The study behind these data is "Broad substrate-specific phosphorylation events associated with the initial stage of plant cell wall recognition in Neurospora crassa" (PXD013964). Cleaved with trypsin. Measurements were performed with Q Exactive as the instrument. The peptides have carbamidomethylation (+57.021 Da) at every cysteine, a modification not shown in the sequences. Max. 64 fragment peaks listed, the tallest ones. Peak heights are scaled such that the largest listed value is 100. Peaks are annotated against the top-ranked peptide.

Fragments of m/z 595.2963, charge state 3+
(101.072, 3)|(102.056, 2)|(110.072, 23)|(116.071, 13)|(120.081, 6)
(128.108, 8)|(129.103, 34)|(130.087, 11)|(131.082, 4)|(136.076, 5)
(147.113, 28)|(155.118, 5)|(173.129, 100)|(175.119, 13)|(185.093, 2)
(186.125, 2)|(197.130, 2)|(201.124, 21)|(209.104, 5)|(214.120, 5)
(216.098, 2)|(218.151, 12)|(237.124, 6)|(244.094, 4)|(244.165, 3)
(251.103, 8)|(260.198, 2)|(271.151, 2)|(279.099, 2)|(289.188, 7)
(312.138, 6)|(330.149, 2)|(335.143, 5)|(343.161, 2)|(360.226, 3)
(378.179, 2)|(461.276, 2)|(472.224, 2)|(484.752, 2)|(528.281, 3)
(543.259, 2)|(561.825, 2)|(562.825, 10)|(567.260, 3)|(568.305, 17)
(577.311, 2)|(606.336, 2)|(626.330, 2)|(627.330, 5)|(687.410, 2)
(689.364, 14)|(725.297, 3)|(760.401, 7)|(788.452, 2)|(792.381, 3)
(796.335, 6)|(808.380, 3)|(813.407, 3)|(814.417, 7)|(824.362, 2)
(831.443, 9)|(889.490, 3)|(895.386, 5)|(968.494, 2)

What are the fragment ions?
147.113 y1; 218.151 y2; 289.188 y3; 360.226 y4; 461.276 y5; 689.364 y7; 760.401 y8; 831.443 y9; 968.494 y10; 484.752 y10^2; 792.381 y16^2; 201.124 b2; 129.103 y1-H2O; 130.087 y1-NH3; 814.417 y9-NH3; 173.129 a2; 186.125 VN-CO internal; 209.104 HA internal; 214.120 VN internal; 216.098 NE-CO internal; 244.094 NE internal; 312.138 PMT-H2O internal; 330.149 PMT internal; 343.161 VNE internal; 472.224 PMTAA internal; 543.259 PMTAAA internal; 102.056 imm. E; 110.072 imm. H

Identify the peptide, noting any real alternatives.
SIVNEEGSHAAPMTAAAK
Probability correct: 99%